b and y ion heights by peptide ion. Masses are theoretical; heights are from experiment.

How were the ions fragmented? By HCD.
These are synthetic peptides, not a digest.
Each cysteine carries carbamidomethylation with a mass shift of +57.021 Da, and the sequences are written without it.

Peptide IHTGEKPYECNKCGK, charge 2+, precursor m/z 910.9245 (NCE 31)
m/z=251.150; RelativeIntensity=100; annotation=b2
m/z=352.198; RelativeIntensity=33; annotation=b3
m/z=364.165; RelativeIntensity=48; annotation=y3
m/z=492.260; RelativeIntensity=12; annotation=y4
m/z=538.262; RelativeIntensity=29; annotation=b5
m/z=666.357; RelativeIntensity=37; annotation=b6
m/z=766.333; RelativeIntensity=12; annotation=y6
m/z=785.853; RelativeIntensity=67; annotation=y13^2
m/z=809.361; RelativeIntensity=24; annotation=b13^2
m/z=837.872; RelativeIntensity=21; annotation=b14^2
m/z=854.383; RelativeIntensity=49; annotation=y14^2
m/z=1155.492; RelativeIntensity=82; annotation=y9
m/z=1283.587; RelativeIntensity=22; annotation=y10
m/z=1457.684; RelativeIntensity=16; annotation=b12
m/z=1469.651; RelativeIntensity=33; annotation=y12
m/z=1570.699; RelativeIntensity=46; annotation=y13

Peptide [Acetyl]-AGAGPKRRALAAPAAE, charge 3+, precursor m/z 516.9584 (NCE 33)
m/z=148.060; RelativeIntensity=54; annotation=y1
m/z=171.076; RelativeIntensity=2; annotation=b2
m/z=219.098; RelativeIntensity=20; annotation=y2
m/z=242.114; RelativeIntensity=1; annotation=b3
m/z=387.187; RelativeIntensity=1; annotation=y4
m/z=510.807; RelativeIntensity=1; annotation=b10^2
m/z=546.325; RelativeIntensity=4; annotation=b11^2
m/z=581.844; RelativeIntensity=57; annotation=b12^2
m/z=630.370; RelativeIntensity=13; annotation=b13^2
m/z=654.381; RelativeIntensity=2; annotation=y13^2
m/z=665.889; RelativeIntensity=100; annotation=b14^2
m/z=701.407; RelativeIntensity=45; annotation=b15^2
m/z=718.410; RelativeIntensity=4; annotation=y15^2

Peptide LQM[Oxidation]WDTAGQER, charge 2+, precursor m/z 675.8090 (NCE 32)
m/z=175.119; RelativeIntensity=17; annotation=y1
m/z=242.150; RelativeIntensity=80; annotation=b2
m/z=304.162; RelativeIntensity=10; annotation=y2
m/z=331.167; RelativeIntensity=2; annotation=y6^2
m/z=389.185; RelativeIntensity=26; annotation=b3
m/z=432.220; RelativeIntensity=5; annotation=y3
m/z=481.720; RelativeIntensity=3; annotation=y8^2
m/z=489.242; RelativeIntensity=40; annotation=y4
m/z=555.238; RelativeIntensity=11; annotation=y9^2
m/z=560.279; RelativeIntensity=34; annotation=y5
m/z=575.265; RelativeIntensity=1; annotation=b4
m/z=619.267; RelativeIntensity=3; annotation=y10^2
m/z=661.326; RelativeIntensity=76; annotation=y6
m/z=690.292; RelativeIntensity=2; annotation=b5
m/z=776.353; RelativeIntensity=85; annotation=y7
m/z=962.433; RelativeIntensity=100; annotation=y8
m/z=1109.468; RelativeIntensity=66; annotation=y9
m/z=1237.527; RelativeIntensity=1; annotation=y10

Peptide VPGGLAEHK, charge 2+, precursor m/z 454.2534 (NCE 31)
m/z=147.113; RelativeIntensity=5; annotation=y1
m/z=197.128; RelativeIntensity=4; annotation=b2
m/z=284.172; RelativeIntensity=12; annotation=y2
m/z=404.719; RelativeIntensity=100; annotation=y8^2
m/z=413.214; RelativeIntensity=2; annotation=y3
m/z=484.251; RelativeIntensity=6; annotation=y4
m/z=597.336; RelativeIntensity=2; annotation=y5
m/z=654.357; RelativeIntensity=8; annotation=y6
m/z=711.378; RelativeIntensity=40; annotation=y7
m/z=808.431; RelativeIntensity=15; annotation=y8

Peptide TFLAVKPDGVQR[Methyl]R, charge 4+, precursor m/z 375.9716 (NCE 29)
m/z=175.119; RelativeIntensity=10; annotation=y1
m/z=249.123; RelativeIntensity=14; annotation=b2
m/z=281.159; RelativeIntensity=2; annotation=y7^3
m/z=315.196; RelativeIntensity=56; annotation=y5^2
m/z=323.858; RelativeIntensity=7; annotation=y8^3
m/z=356.881; RelativeIntensity=6; annotation=y9^3
m/z=362.207; RelativeIntensity=2; annotation=b3
m/z=372.709; RelativeIntensity=9; annotation=y6^2
m/z=380.560; RelativeIntensity=25; annotation=y10^3
m/z=418.254; RelativeIntensity=23; annotation=y11^3
m/z=421.236; RelativeIntensity=100; annotation=y7^2
m/z=473.294; RelativeIntensity=2; annotation=y3
m/z=485.283; RelativeIntensity=47; annotation=y8^2
m/z=534.817; RelativeIntensity=41; annotation=y9^2
m/z=570.336; RelativeIntensity=54; annotation=y10^2
m/z=626.878; RelativeIntensity=2; annotation=y11^2
m/z=629.384; RelativeIntensity=10; annotation=y5
m/z=841.464; RelativeIntensity=2; annotation=y7

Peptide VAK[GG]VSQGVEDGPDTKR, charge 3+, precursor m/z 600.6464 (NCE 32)
m/z=171.113; RelativeIntensity=24; annotation=b2
m/z=175.119; RelativeIntensity=15; annotation=y1
m/z=303.214; RelativeIntensity=3; annotation=y2
m/z=308.674; RelativeIntensity=15; annotation=y5^2
m/z=337.185; RelativeIntensity=53; annotation=y6^2
m/z=392.719; RelativeIntensity=5; annotation=b7^2
m/z=394.698; RelativeIntensity=16; annotation=y7^2
m/z=404.262; RelativeIntensity=27; annotation=y3
m/z=413.251; RelativeIntensity=64; annotation=b3
m/z=442.253; RelativeIntensity=3; annotation=b8^2
m/z=459.220; RelativeIntensity=19; annotation=y8^2
m/z=508.754; RelativeIntensity=3; annotation=y9^2
m/z=512.319; RelativeIntensity=19; annotation=b4
m/z=519.289; RelativeIntensity=10; annotation=y4
m/z=537.265; RelativeIntensity=19; annotation=y10^2
m/z=599.351; RelativeIntensity=4; annotation=b5
m/z=601.294; RelativeIntensity=12; annotation=y11^2
m/z=616.341; RelativeIntensity=30; annotation=y5
m/z=644.810; RelativeIntensity=73; annotation=y12^2
m/z=673.363; RelativeIntensity=100; annotation=y6
m/z=694.344; RelativeIntensity=65; annotation=y13^2
m/z=727.410; RelativeIntensity=5; annotation=b6
m/z=784.431; RelativeIntensity=33; annotation=b7
m/z=788.390; RelativeIntensity=72; annotation=y7
m/z=815.413; RelativeIntensity=53; annotation=y14^2
m/z=850.932; RelativeIntensity=40; annotation=y15^2
m/z=883.500; RelativeIntensity=10; annotation=b8
m/z=917.432; RelativeIntensity=98; annotation=y8
m/z=1016.501; RelativeIntensity=7; annotation=y9
m/z=1073.522; RelativeIntensity=38; annotation=y10
m/z=1127.569; RelativeIntensity=4; annotation=b10
m/z=1201.581; RelativeIntensity=6; annotation=y11
m/z=1288.613; RelativeIntensity=20; annotation=y12
m/z=1387.681; RelativeIntensity=5; annotation=y13

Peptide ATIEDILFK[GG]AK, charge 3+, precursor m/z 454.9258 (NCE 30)
m/z=147.113; RelativeIntensity=6; annotation=y1
m/z=173.092; RelativeIntensity=14; annotation=b2
m/z=218.150; RelativeIntensity=15; annotation=y2
m/z=286.176; RelativeIntensity=2; annotation=b3
m/z=304.182; RelativeIntensity=6; annotation=y4^2
m/z=360.724; RelativeIntensity=5; annotation=y5^2
m/z=415.219; RelativeIntensity=3; annotation=b4
m/z=460.288; RelativeIntensity=41; annotation=y3
m/z=530.246; RelativeIntensity=15; annotation=b5
m/z=607.356; RelativeIntensity=100; annotation=y4
m/z=643.330; RelativeIntensity=12; annotation=b6
m/z=720.440; RelativeIntensity=32; annotation=y5
m/z=833.524; RelativeIntensity=5; annotation=y6
m/z=948.551; RelativeIntensity=15; annotation=y7
m/z=1077.594; RelativeIntensity=10; annotation=y8

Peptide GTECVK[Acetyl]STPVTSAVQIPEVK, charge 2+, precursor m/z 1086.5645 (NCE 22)
m/z=147.113; RelativeIntensity=1; annotation=y1
m/z=246.181; RelativeIntensity=5; annotation=y2
m/z=375.224; RelativeIntensity=1; annotation=y3
m/z=448.150; RelativeIntensity=2; annotation=b4
m/z=472.277; RelativeIntensity=100; annotation=y4
m/z=547.218; RelativeIntensity=10; annotation=b5
m/z=585.361; RelativeIntensity=13; annotation=y5
m/z=713.419; RelativeIntensity=12; annotation=y6
m/z=717.324; RelativeIntensity=22; annotation=b6
m/z=804.356; RelativeIntensity=12; annotation=b7
m/z=812.488; RelativeIntensity=5; annotation=y7
m/z=862.993; RelativeIntensity=2; annotation=y16^2
m/z=883.525; RelativeIntensity=4; annotation=y8
m/z=905.403; RelativeIntensity=29; annotation=b8
m/z=943.009; RelativeIntensity=4; annotation=y17^2
m/z=970.557; RelativeIntensity=5; annotation=y9
m/z=1007.530; RelativeIntensity=3; annotation=y18^2
m/z=1013.512; RelativeIntensity=1; annotation=b19^2
m/z=1071.604; RelativeIntensity=10; annotation=y10
m/z=1101.525; RelativeIntensity=4; annotation=b10
m/z=1202.572; RelativeIntensity=3; annotation=b11
m/z=1267.726; RelativeIntensity=100; annotation=y12
m/z=1289.604; RelativeIntensity=1; annotation=b12
m/z=1360.641; RelativeIntensity=1; annotation=b13
m/z=1368.773; RelativeIntensity=22; annotation=y13
m/z=1455.805; RelativeIntensity=32; annotation=y14
m/z=1459.710; RelativeIntensity=5; annotation=b14
m/z=1587.768; RelativeIntensity=5; annotation=b15
m/z=1625.911; RelativeIntensity=16; annotation=y15
m/z=1700.852; RelativeIntensity=30; annotation=b16

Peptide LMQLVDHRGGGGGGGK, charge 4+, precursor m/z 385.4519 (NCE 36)
m/z=147.113; RelativeIntensity=22; annotation=y1
m/z=204.134; RelativeIntensity=18; annotation=y2
m/z=245.132; RelativeIntensity=4; annotation=b2
m/z=261.156; RelativeIntensity=10; annotation=y3
m/z=280.479; RelativeIntensity=1; annotation=y10^3
m/z=318.177; RelativeIntensity=7; annotation=y4
m/z=351.686; RelativeIntensity=5; annotation=y9^2
m/z=373.190; RelativeIntensity=9; annotation=b3
m/z=375.199; RelativeIntensity=5; annotation=y5
m/z=420.215; RelativeIntensity=100; annotation=y10^2
m/z=432.220; RelativeIntensity=4; annotation=y6
m/z=477.729; RelativeIntensity=17; annotation=y11^2
m/z=489.242; RelativeIntensity=3; annotation=y7
m/z=527.263; RelativeIntensity=16; annotation=y12^2
m/z=546.263; RelativeIntensity=17; annotation=y8
m/z=583.805; RelativeIntensity=10; annotation=y13^2
m/z=639.822; RelativeIntensity=3; annotation=b13^2
m/z=702.364; RelativeIntensity=6; annotation=y9
m/z=839.423; RelativeIntensity=14; annotation=y10
m/z=954.450; RelativeIntensity=10; annotation=y11
m/z=1053.518; RelativeIntensity=2; annotation=y12

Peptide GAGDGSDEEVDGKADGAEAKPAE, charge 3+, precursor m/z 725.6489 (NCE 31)
m/z=129.066; RelativeIntensity=38; annotation=b2
m/z=148.060; RelativeIntensity=5; annotation=y1
m/z=186.087; RelativeIntensity=18; annotation=b3
m/z=219.098; RelativeIntensity=6; annotation=y2
m/z=301.114; RelativeIntensity=19; annotation=b4
m/z=316.150; RelativeIntensity=100; annotation=y3
m/z=358.136; RelativeIntensity=3; annotation=b5
m/z=444.245; RelativeIntensity=11; annotation=y4
m/z=515.282; RelativeIntensity=12; annotation=y5
m/z=543.775; RelativeIntensity=3; annotation=y11^2
m/z=560.195; RelativeIntensity=2; annotation=b7
m/z=572.286; RelativeIntensity=16; annotation=y12^2
m/z=629.799; RelativeIntensity=19; annotation=y13^2
m/z=644.325; RelativeIntensity=8; annotation=y6
m/z=679.333; RelativeIntensity=18; annotation=y14^2
m/z=689.237; RelativeIntensity=1; annotation=b8
m/z=702.281; RelativeIntensity=1; annotation=b15^2
m/z=715.362; RelativeIntensity=4; annotation=y7
m/z=743.855; RelativeIntensity=14; annotation=y15^2
m/z=772.384; RelativeIntensity=9; annotation=y8
m/z=808.376; RelativeIntensity=12; annotation=y16^2
m/z=818.280; RelativeIntensity=1; annotation=b9
m/z=865.889; RelativeIntensity=16; annotation=y17^2
m/z=887.411; RelativeIntensity=7; annotation=y9
m/z=909.405; RelativeIntensity=8; annotation=y18^2
m/z=917.348; RelativeIntensity=1; annotation=b10
m/z=937.916; RelativeIntensity=17; annotation=y19^2
m/z=958.448; RelativeIntensity=10; annotation=y10
m/z=995.430; RelativeIntensity=4; annotation=y20^2
m/z=1023.940; RelativeIntensity=13; annotation=y21^2
m/z=1143.564; RelativeIntensity=4; annotation=y12
m/z=1258.591; RelativeIntensity=4; annotation=y13
m/z=1357.659; RelativeIntensity=1; annotation=y14
m/z=1731.694; RelativeIntensity=1; annotation=b19

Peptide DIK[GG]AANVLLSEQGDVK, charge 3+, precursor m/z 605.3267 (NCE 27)
m/z=147.113; RelativeIntensity=6; annotation=y1
m/z=229.118; RelativeIntensity=8; annotation=b2
m/z=246.181; RelativeIntensity=12; annotation=y2
m/z=361.208; RelativeIntensity=4; annotation=y3
m/z=364.190; RelativeIntensity=4; annotation=b6^2
m/z=381.685; RelativeIntensity=4; annotation=y7^2
m/z=413.725; RelativeIntensity=16; annotation=b7^2
m/z=418.230; RelativeIntensity=11; annotation=y4
m/z=438.227; RelativeIntensity=9; annotation=y8^2
m/z=470.267; RelativeIntensity=6; annotation=b8^2
m/z=471.256; RelativeIntensity=8; annotation=b3
m/z=494.769; RelativeIntensity=3; annotation=y9^2
m/z=526.809; RelativeIntensity=2; annotation=b9^2
m/z=542.293; RelativeIntensity=5; annotation=b4
m/z=546.288; RelativeIntensity=15; annotation=y5
m/z=570.325; RelativeIntensity=3; annotation=b10^2
m/z=613.330; RelativeIntensity=4; annotation=b5
m/z=675.331; RelativeIntensity=20; annotation=y6
m/z=727.373; RelativeIntensity=22; annotation=b6
m/z=762.363; RelativeIntensity=100; annotation=y7
m/z=793.431; RelativeIntensity=10; annotation=y14^2
m/z=826.442; RelativeIntensity=54; annotation=b7
m/z=849.973; RelativeIntensity=3; annotation=y15^2
m/z=875.447; RelativeIntensity=81; annotation=y8
m/z=939.526; RelativeIntensity=20; annotation=b8
m/z=988.531; RelativeIntensity=17; annotation=y9
m/z=1052.610; RelativeIntensity=2; annotation=b9
m/z=1087.599; RelativeIntensity=1; annotation=y10

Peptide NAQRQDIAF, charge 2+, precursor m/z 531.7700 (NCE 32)
m/z=166.086; RelativeIntensity=54; annotation=y1
m/z=186.087; RelativeIntensity=8; annotation=b2
m/z=237.123; RelativeIntensity=31; annotation=y2
m/z=314.146; RelativeIntensity=2; annotation=b3
m/z=357.170; RelativeIntensity=30; annotation=b6^2
m/z=413.712; RelativeIntensity=3; annotation=b7^2
m/z=449.230; RelativeIntensity=1; annotation=b8^2
m/z=470.247; RelativeIntensity=4; annotation=b4
m/z=598.306; RelativeIntensity=3; annotation=b5
m/z=713.333; RelativeIntensity=100; annotation=b6
m/z=749.394; RelativeIntensity=5; annotation=y6
m/z=826.417; RelativeIntensity=39; annotation=b7
m/z=877.453; RelativeIntensity=9; annotation=y7
m/z=897.454; RelativeIntensity=26; annotation=b8
m/z=948.490; RelativeIntensity=1; annotation=y8

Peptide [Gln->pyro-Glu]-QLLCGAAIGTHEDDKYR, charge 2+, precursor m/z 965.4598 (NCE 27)
m/z=175.119; RelativeIntensity=15; annotation=y1
m/z=338.207; RelativeIntensity=13; annotation=b3
m/z=466.277; RelativeIntensity=33; annotation=y3
m/z=498.238; RelativeIntensity=8; annotation=b4
m/z=555.260; RelativeIntensity=37; annotation=b5
m/z=581.304; RelativeIntensity=13; annotation=y4
m/z=617.297; RelativeIntensity=16; annotation=y10^2
m/z=626.297; RelativeIntensity=67; annotation=b6
m/z=652.815; RelativeIntensity=22; annotation=y11^2
m/z=688.334; RelativeIntensity=14; annotation=y12^2
m/z=696.331; RelativeIntensity=8; annotation=y5
m/z=697.334; RelativeIntensity=45; annotation=b7
m/z=716.844; RelativeIntensity=24; annotation=y13^2
m/z=796.860; RelativeIntensity=26; annotation=y14^2
m/z=825.374; RelativeIntensity=15; annotation=y6
m/z=853.402; RelativeIntensity=14; annotation=y15^2
m/z=962.433; RelativeIntensity=28; annotation=y7
m/z=1063.480; RelativeIntensity=13; annotation=y8
m/z=1120.502; RelativeIntensity=100; annotation=y9
m/z=1233.586; RelativeIntensity=33; annotation=y10
m/z=1234.589; RelativeIntensity=18; annotation=b12
m/z=1304.623; RelativeIntensity=29; annotation=y11
m/z=1432.682; RelativeIntensity=13; annotation=y13
m/z=1464.642; RelativeIntensity=13; annotation=b14
m/z=1592.737; RelativeIntensity=7; annotation=b15